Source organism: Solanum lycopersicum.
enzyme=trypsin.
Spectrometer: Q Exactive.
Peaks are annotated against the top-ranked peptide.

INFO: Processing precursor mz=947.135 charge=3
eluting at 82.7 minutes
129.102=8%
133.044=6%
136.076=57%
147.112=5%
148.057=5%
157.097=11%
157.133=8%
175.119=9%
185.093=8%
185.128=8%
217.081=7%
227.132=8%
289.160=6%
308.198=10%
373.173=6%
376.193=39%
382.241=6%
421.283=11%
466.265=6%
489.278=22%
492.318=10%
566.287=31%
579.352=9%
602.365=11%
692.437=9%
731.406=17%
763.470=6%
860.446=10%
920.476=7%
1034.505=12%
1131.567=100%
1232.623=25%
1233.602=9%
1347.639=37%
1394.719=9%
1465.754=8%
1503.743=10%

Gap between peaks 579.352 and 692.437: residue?
The observed gap, 113.085, agrees with the residue mass of leucine or isoleucine (L/I), 113.084.

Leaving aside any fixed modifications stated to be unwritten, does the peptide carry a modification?
Affirmative: carbamidomethylation on C10.

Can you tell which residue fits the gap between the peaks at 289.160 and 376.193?
The observed gap, 87.033, agrees with the residue mass of serine (S), 87.032.

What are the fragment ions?
y1 +R 175.119
y2 +N 289.160
y3 +S 376.193
y4 +I 489.278
y5 +L 602.365
y6 +E 731.406
y7 +E 860.446
y9 +SS 1034.505
y10 +P 1131.567
y10^2+ 566.287
y11 +T 1232.623
y12 +D 1347.639
y14 +GV 1503.743
b2 +IA 185.128
b5 +SPP 466.265
b6 +I 579.352
b7 +I 692.437
b8 +A 763.470
a2 157.133
int GV-CO 129.102
int GV 157.097
int SP 185.093
int DT 217.081
int PPI 308.198
int GVDT 373.173
int PPII 421.283
int PPIIA 492.318
imm. C(cam) 133.044
imm. Y 136.076

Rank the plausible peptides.
IASPPIIASC(+57.02)YYGVDTPSSEELISNR (prob. 99%)